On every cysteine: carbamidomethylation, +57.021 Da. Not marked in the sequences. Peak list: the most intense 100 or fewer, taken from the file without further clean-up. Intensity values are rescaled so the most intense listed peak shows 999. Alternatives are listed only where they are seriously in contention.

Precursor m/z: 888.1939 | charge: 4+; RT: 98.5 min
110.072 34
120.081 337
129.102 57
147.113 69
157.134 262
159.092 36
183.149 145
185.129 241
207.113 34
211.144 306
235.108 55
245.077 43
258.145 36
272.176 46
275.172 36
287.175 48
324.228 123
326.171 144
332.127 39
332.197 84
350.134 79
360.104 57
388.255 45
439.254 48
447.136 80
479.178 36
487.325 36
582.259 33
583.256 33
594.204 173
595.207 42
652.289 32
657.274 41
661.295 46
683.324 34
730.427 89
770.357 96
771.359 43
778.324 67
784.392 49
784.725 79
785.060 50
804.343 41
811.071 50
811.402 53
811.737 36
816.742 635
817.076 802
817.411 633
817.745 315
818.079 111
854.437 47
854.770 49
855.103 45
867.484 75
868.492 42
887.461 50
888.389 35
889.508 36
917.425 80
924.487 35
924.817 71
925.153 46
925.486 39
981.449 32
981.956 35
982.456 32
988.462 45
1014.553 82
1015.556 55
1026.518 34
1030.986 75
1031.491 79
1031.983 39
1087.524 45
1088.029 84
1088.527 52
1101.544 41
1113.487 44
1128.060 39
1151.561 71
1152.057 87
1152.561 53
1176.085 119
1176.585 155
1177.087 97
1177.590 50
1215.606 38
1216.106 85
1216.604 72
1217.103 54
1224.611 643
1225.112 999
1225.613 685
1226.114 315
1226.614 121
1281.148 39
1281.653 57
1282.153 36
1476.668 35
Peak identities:
- y22++ M+1, 1225.112
- y22+++ M+1, 817.076
- y22++ M+2, 1225.613
- y22++, 1224.611
- y22+++, 816.742
- y22+++ M+2, 817.411
- F immonium, 120.081
- y22+++ M+3, 817.745
- y22++ M+3, 1226.114
- int. PL, 211.144
- a2, 157.134
- b2, 185.129
- y21++ M+1, 1176.585
- int. PL-CO, 183.149
- int. DPL, 326.171
- int. PLL, 324.228
- y21++, 1176.085
- y21++ M+2, 1177.087
- y6, 730.427
- y22-NH3++, 1216.106
- b3, 332.197
- y8, 1014.553
- int. SDED, 447.136
- int. FSD, 350.134
- y21+++ M+1, 784.725
- y7, 867.484
- y22-NH3++ M+1, 1216.604
- y25+++ M+1, 924.817
- y1, 147.113
- b7, 778.324
- int. DED, 360.104
- y23++ M+1, 1281.653
- y1-H2O, 129.102
- int. FS, 235.108
- y8 M+1, 1015.556
- y22-NH3++ M+2, 1217.103
- y21+++ M+2, 785.060
- y21++ M+3, 1177.590
- y21+++, 784.392
- y23+++ M+1, 854.770
- int. DPLL, 439.254
- y23+++, 854.437
- y25+++ M+2, 925.153
- y23+++ M+2, 855.103
- b9, 988.462
- y3, 388.255
- int. DE, 245.077
- y7 M+1, 868.492
- b10, 1101.544
- y23++, 1281.148
- y25+++ M+3, 925.486
- y22-H2O++, 1215.606
- int. FSDE, 479.178
- y2-NH3, 258.145
- W immonium, 159.092
- y2, 275.172
- y4, 487.325
- y23++ M+2, 1282.153
- y25+++, 924.487
- H immonium, 110.072
- y18++, 1026.518
- int. FS-CO, 207.113
- int. PPAMGE, 583.256
Best hit: AIFSDEDPLLPPAMGEHTVNESAIFHGWVLQK with an M+1 precursor 0.90
Mods: none
Formula: C162H242N40O48S
Calculated monoisotopic mass: 3547.7446 Da
Explained intensity: 82%
Cleavages seen: 14 of 31
From protein: Conserved oligomeric Golgi complex subunit 8 (COG8, Q96MW5)
Location: 291-322
Taxon: Homo sapiens
Precursor neutral mass: 3548.746 Da (M+1 peak)

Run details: Organism: Homo sapiens. Experimental condition: material: kidney tissue; method: LC-MS/MS, Q Exactive HF. The proteins underwent trypsin digestion. Tandem mass spectra were obtained by HCD.